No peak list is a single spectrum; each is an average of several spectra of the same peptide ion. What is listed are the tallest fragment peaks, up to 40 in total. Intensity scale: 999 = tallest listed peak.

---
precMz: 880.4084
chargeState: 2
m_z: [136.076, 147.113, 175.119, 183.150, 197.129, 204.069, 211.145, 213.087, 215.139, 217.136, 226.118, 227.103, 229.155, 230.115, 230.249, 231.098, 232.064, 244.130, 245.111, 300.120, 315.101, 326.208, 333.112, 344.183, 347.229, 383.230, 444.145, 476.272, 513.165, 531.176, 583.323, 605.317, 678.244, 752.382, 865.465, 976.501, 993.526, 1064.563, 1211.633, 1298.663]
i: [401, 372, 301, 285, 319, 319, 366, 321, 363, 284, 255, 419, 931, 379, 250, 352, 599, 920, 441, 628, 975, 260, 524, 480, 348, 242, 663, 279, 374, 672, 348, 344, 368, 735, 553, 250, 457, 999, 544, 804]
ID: [Succinyl]-MTESFAQLFEESLK
Conf.: almost certain
Modified residues: succinylation on the N-terminus | Calculated mass: 1758.8022 Da | Share of listed intensity explained: 56%
Fragment ions:
  147.113 y(1)
  204.069 a(1)
  213.087 int. TE-18
  231.098 int. TE
  232.064 b(1)
  315.101 b(2)-18
  333.112 b(2)
  347.229 y(3)
  444.145 b(3)-18
  476.272 y(4)
  531.176 b(4)-18
  605.317 y(5)
  678.244 b(5)-18
  752.382 y(6)
  865.465 y(7)
  976.501 y(8)-17
  993.526 y(8)
  1064.563 y(9)
  1211.633 y(10)
  1298.663 y(11)

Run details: Species sampled: Escherichia coli. Which fragmentation method? HCD.